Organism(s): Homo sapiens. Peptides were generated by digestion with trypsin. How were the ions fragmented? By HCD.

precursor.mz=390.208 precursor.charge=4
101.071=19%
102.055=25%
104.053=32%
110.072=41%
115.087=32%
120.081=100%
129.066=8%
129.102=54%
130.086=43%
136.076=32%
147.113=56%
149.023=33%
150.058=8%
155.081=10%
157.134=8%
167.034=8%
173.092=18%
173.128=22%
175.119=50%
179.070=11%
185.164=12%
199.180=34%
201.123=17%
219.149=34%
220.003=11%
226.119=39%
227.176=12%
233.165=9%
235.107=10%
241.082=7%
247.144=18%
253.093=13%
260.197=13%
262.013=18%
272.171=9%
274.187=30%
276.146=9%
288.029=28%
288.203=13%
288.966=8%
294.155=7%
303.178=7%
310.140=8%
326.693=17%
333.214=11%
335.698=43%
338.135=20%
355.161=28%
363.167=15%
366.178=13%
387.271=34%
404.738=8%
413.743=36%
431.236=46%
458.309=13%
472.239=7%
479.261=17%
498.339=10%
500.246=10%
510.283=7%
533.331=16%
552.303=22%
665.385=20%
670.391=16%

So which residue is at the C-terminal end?
Lysine, K.

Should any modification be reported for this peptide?
None to report.

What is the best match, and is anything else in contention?
FVPQEMGVHTVSVK
Confidence in the match: 0.99

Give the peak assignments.
147.113 = y(1), 333.214 = y(3), 533.331 = y(5), 670.391 = y(6), 335.698 = y(6) 2+, 413.743 = y(8) 2+, 479.261 = y(9) 2+, 247.144 = b(2), 129.102 = y(1)-H2O, 130.086 = y(1)-NH3, 326.693 = y(6)-H2O 2+, 404.738 = y(8)-H2O 2+, 219.149 = a(2), 294.155 = GVH internal, 355.161 = PQE internal, 101.071 = Imm-Q, 102.055 = Imm-E, 104.053 = Imm-M, 110.072 = Imm-H, 120.081 = Imm-F

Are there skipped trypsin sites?
No, none.